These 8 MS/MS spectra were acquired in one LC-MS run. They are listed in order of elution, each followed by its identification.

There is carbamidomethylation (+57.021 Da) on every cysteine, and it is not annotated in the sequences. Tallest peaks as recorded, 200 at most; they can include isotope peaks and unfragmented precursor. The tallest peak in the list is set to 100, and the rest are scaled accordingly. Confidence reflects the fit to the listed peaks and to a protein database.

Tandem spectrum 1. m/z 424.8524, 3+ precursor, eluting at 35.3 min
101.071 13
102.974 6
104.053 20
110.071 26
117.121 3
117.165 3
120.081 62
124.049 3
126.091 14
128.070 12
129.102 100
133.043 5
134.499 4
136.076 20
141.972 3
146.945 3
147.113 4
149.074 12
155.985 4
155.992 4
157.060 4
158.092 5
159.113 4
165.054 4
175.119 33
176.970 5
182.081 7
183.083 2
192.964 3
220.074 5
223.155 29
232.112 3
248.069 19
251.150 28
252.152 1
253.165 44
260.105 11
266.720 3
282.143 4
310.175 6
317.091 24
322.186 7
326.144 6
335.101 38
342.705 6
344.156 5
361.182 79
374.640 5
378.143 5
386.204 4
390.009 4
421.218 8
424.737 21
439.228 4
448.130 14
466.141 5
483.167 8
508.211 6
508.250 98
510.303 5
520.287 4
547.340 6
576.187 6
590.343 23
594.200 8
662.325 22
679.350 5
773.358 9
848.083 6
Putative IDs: {"CSSMQK[+42.0106]FGER with an M+1 precursor": "very high, 99%"}
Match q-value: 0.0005; Source protein: Albumin (Alb, P07724); Precursor neutral mass: 1271.535 Da (M+1 peak)
Interpreted peaks: immonium Q (101.071); immonium M (104.053); immonium F (120.081); immonium K(ac)-NH3 (126.091); a1 (133.043); y1-NH3 (158.092); y1 (175.119); a2 (220.074); int(MQ-CO) (232.112); b2 (248.069); int(MQ) (260.105); b3-H2O (317.091); b3 (335.101); y3-NH3 (344.156); y3 (361.182); b4-H2O (448.130); b4 (466.141); y4 (508.250); b5-H2O (576.187); b5 (594.200)

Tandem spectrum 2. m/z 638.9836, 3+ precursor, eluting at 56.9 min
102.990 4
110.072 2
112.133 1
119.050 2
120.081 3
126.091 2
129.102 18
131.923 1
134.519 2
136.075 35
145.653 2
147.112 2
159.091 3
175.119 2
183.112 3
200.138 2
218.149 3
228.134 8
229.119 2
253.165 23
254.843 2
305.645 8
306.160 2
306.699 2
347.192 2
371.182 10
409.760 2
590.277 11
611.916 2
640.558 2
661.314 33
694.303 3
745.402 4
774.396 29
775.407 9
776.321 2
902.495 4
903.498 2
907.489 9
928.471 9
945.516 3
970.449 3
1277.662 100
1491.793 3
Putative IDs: {"INYSESLYK[+42.0106]LANEEAK with an M+1 precursor": "very high, 99%"}
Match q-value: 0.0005; Source protein: Nebulin (Neb, A0A571BF58); Precursor neutral mass: 1913.929 Da (M+1 peak)
Interpreted peaks: immonium K(ac)-NH3 (126.091); y1-H2O (129.102); immonium Y (136.075); y1 (147.112); a2 (200.138); y2 (218.149); b2 (228.134); y3 (347.192); y5 (590.277); y6 (661.314); b6 (694.303); y7 (774.396); y7 M+1 (775.407); b8 (970.449)

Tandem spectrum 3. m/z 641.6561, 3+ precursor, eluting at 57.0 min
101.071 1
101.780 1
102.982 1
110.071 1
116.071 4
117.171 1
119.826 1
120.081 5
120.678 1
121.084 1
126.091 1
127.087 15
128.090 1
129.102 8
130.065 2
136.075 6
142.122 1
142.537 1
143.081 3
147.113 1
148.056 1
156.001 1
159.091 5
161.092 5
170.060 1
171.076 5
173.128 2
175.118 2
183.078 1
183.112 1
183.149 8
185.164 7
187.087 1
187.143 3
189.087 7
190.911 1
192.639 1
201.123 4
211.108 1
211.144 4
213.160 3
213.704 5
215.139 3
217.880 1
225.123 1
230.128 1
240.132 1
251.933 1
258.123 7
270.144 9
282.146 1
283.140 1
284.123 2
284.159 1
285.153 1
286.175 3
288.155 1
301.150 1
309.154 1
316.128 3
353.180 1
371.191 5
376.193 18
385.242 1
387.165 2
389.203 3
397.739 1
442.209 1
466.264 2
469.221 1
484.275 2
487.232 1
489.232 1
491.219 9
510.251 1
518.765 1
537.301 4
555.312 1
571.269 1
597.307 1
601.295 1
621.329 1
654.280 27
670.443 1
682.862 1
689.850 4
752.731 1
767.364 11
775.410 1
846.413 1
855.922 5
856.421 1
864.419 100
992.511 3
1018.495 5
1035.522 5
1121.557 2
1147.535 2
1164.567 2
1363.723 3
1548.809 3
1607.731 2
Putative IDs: {"STVTLAWEK[+42.0106]PLYDGGSR with an M+1 precursor": "very high, 99%"}
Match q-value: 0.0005; Source protein: Titin (Ttn, A2ASS6); Precursor neutral mass: 1921.946 Da (M+1 peak)
Interpreted peaks: immonium K(ac)-NH3 (126.091); immonium Y (136.075); immonium W (159.091); a2 (161.092); b2-H2O (171.076); int(TV-CO) (173.128); y1 (175.118); int(TV-H2O) (183.112); int(PL-CO) (183.149); int(TL-CO) (187.143); b2 (189.087); int(TV) (201.123); int(PL) (211.144); int(TL) (215.139); int(AW-CO) (230.128); int(AW) (258.123); b3-H2O (270.144); int(TLA) (286.175); b3 (288.155); int(WE) (316.128); b4-H2O (371.191); y4 (376.193); int(VTLA) (385.242); int(AWE) (387.165); b4 (389.203); b5-H2O (484.275); int(PLYD) (489.232); y5 (491.219); b6-H2O (555.312); y6 (654.280); y7 (767.364); y8-H2O (846.413); y8 (864.419)

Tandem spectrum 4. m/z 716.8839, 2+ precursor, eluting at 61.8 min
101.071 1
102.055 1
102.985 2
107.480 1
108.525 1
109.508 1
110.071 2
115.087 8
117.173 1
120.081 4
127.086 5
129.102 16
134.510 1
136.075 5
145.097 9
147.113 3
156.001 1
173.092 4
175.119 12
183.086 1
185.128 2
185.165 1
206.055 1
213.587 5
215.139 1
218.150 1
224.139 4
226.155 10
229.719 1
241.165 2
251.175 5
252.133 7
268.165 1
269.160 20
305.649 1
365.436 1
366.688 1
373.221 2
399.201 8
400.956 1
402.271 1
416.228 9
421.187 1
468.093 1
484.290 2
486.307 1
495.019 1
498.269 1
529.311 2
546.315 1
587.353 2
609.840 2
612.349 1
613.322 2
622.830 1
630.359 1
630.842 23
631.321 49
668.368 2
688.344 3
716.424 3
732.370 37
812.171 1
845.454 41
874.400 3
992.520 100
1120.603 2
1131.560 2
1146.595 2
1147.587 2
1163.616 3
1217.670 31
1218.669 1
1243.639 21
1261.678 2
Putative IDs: {"TAPK[+42.0106]FLTPLMDR with an M+1 precursor": "very high, 99%"}
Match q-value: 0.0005; Source protein: Myosin-binding protein C, fast-type (Mybpc2, Q5XKE0); Precursor neutral mass: 1431.753 Da (M+1 peak)
Interpreted peaks: immonium F (120.081); a2 (145.097); b2 (173.092); y1 (175.119); int(LT) (215.139); b3-H2O (252.133); int(PK[+42.0106]) (268.165); y6 2+ (366.688); y3 (421.187); y5 (631.321); y6 (732.370); y7 (845.454); y8 (992.520)

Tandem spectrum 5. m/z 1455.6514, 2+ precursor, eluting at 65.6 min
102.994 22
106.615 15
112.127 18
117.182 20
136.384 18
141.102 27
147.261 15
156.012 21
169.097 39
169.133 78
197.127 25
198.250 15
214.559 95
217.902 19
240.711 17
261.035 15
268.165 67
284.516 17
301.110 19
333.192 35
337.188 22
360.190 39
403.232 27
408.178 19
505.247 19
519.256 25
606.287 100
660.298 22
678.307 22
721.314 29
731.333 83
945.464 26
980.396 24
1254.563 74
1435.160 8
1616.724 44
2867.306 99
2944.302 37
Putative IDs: {"APVYSGSSPVSGYFVDFK[+42.0106]EEDSGEWK with an M+1 precursor": "high, 90%"}
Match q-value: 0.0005; Source protein: Myomesin 2 (Myom2, Q14BI5); Precursor neutral mass: 2909.288 Da (M+1 peak)
Interpreted peaks: a2 (141.102); b2 (169.097); b3 (268.165); y2 (333.192); int(PVY) (360.190); y4 (519.256); y5 (606.287); y6 (721.314); b8-H2O (731.333); b10 (945.464)

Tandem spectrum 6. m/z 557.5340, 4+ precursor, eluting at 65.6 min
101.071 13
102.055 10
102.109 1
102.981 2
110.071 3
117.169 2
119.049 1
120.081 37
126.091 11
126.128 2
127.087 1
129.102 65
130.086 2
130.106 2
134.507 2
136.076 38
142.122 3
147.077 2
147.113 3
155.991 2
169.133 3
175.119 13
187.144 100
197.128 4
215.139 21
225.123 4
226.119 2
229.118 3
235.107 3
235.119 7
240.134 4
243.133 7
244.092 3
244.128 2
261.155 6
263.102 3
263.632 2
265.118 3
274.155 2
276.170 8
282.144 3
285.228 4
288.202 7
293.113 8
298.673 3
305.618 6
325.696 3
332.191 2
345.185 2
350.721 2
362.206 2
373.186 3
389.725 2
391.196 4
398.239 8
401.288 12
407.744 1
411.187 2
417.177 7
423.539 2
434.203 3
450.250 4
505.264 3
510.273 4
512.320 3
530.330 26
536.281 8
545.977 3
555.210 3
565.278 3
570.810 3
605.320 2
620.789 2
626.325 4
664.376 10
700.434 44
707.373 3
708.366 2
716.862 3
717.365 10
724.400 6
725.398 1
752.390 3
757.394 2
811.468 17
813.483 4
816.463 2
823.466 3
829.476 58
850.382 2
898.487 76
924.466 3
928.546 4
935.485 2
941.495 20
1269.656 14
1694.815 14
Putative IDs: {"TIFK[+42.0106]DFYELEPHKFQNK with an M+1 precursor": "very high, 99%"}
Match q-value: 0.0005; Precursor neutral mass: 2226.107 Da (M+1 peak)
Interpreted peaks: immonium Q (101.071); immonium E (102.055); immonium H (110.071); immonium F (120.081); immonium K(ac)-NH3 (126.091); y1-H2O (129.102); y1-NH3 (130.086); y1-H2O M+1 (130.106); immonium Y (136.076); y1 (147.113); a2 (187.144); b2-H2O (197.128); b2 (215.139); int(EL-H2O) (225.123); int(DF-CO) (235.107); int(PH) (235.119); int(EL) (243.133); y2-NH3 (244.128); y2 (261.155); int(DF) (263.102); int(YE-CO) (265.118); int(KF) (276.170); int(YE) (293.113); b3 (362.206); y8-H2O 2+ (505.264); y4 (536.281); int(DFYE) (555.210); y9 2+ (570.810); y10-H2O 2+ (626.325); y5 (664.376); y11 2+ (716.862); y11 2+ M+1 (717.365); y7 (898.487); y10 (1269.656); y13 (1694.815)

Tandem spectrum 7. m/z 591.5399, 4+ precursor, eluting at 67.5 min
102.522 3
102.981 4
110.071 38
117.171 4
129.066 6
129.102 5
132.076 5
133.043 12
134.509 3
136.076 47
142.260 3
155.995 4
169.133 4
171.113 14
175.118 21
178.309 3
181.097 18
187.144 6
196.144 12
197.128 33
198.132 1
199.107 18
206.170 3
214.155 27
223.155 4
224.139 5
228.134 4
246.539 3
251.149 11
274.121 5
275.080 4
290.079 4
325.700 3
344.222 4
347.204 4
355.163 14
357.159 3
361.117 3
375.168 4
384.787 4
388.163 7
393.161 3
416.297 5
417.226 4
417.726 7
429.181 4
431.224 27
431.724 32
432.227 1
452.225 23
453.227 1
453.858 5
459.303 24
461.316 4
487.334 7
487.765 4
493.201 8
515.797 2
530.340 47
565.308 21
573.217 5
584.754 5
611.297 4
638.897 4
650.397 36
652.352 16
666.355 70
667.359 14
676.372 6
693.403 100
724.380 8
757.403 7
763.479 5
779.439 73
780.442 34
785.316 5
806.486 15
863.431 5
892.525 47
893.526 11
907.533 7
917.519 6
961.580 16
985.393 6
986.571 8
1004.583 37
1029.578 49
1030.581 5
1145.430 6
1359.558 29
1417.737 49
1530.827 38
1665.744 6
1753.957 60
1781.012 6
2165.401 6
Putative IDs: {"KHNNCMAECLTPTIYAK[+43.0058]LR": "high, 90%"}
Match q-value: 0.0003; Source protein: Creatine kinase S-type, mitochondrial (Ckmt2, Q6P8J7); Precursor neutral mass: 2362.130 Da
Interpreted peaks: immonium H (110.071); immonium C(cam) (133.043); immonium Y (136.076); y1 (175.118); y5 2+ (347.204); int(CLT-H2O) (357.159); int(AEC) (361.117); int(CLT) (375.168); b6 2+ (393.161); b11 3+ (453.858); y3 (459.303); b8 2+ (493.201); y4 (530.340); b9 2+ (573.217); y5-NH3 (676.372); y5 (693.403); b6 (785.316); y6 (806.486); y7 (907.533); b8 (985.393); y8-H2O (986.571); y8 (1004.583); b9 (1145.430); b11 (1359.558)

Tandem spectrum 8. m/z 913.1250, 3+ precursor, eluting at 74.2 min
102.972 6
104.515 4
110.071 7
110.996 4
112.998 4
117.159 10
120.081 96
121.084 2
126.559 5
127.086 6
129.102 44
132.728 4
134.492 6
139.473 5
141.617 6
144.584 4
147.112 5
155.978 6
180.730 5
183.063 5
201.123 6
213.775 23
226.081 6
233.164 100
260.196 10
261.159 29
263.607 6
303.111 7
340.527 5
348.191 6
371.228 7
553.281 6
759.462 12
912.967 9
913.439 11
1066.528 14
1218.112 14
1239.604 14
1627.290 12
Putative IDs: {"FLSSK[+42.0106]FQVHQMLNEMDELKELK with an M+1 precursor": "high, 90%"}
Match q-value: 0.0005; Source protein: AMP deaminase 1 (Ampd1, Q3V1D3); Precursor neutral mass: 2736.353 Da (M+1 peak)
Interpreted peaks: immonium H (110.071); immonium F (120.081); immonium F M+1 (121.084); y1-H2O (129.102); y1 (147.112); int(LS) (201.123); a2 (233.164); y2 (260.196); b2 (261.159); b3 (348.191); y3-H2O (371.228); y6 (759.462); y17 2+ (1066.528)

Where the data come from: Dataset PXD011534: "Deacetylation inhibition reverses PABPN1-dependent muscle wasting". Organism of origin: Mus musculus. Conditions of this sample: genotype: PABPN1 knockdown (shRNA); extract: acetyl-lysine peptide enrichment. Proteolysis was carried out with trypsin. The mass spectrometer was Q Exactive.